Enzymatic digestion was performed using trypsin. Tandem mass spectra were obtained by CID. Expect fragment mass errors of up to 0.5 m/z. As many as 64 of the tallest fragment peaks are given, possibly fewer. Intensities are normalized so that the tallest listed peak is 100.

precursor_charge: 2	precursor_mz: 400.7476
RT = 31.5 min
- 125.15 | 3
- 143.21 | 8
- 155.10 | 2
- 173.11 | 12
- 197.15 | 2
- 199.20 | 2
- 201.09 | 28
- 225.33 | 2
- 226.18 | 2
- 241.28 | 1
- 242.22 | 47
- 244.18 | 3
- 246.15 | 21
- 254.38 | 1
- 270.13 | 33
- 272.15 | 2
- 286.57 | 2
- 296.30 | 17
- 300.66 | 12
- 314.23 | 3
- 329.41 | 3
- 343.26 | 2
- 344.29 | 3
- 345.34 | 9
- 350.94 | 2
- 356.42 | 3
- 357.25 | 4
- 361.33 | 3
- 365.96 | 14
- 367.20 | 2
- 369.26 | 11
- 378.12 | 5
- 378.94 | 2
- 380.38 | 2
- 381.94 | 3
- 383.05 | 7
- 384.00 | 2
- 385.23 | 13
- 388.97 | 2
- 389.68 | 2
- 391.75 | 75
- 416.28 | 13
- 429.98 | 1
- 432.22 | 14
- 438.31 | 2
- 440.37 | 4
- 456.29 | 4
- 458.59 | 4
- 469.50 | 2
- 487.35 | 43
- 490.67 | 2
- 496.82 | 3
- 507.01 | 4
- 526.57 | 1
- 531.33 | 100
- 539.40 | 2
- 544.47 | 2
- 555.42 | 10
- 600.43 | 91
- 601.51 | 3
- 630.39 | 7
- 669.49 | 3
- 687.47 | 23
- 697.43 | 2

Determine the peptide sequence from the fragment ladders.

The neutral mass calculated from the precursor m/z 400.7476 and charge 2+ is 799.481 Da.

y series read C-terminus first; origin at water plus a proton (19.018):
y2 244.18: +225.16 = maybe K/Q + P; order not shown
y3 345.34: +101.16 = T
y4 416.28: +70.94 = A
y5 487.35: +71.07 = A
y6 600.43: +113.08 = L/I
y7 687.47: +87.04 = S
Delta mass, final y ion to intact peptide (MH+): 113.02 = L/I

In the b series, reading runs from the N-terminus and begins at a proton (1.007):
b2 201.09: +200.08 = maybe A + E, or L/I + S, or T + V; order not shown
b3 314.23: +113.14 = L/I
b4 385.23: +71.00 = A
b5 456.29: +71.06 = A
Subtract the last b ion from the whole peptide (MH+, less water): 326.19 = possibly Y + Y

What the steps support is LSLAAT<gap 225.16>; they leave the rest open. L is written for L/I.

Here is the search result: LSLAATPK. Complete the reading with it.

- PK: calculated 225.148, observed 225.16
Calculated mass 799.480 Da; observed 799.481 Da.

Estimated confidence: very strong
Fragment matches: 173.11 = a2; 201.09 = b2; 244.18 = y2; 296.30 = b3-H2O; 300.66 = y6²⁺; 314.23 = b3; 344.29 = y7²⁺; 345.34 = y3; 385.23 = b4; 391.75 = parent-H2O²⁺; 416.28 = y4; 456.29 = b5; 487.35 = y5; 600.43 = y6; 601.51 = y6+i; 669.49 = y7-H2O; 687.47 = y7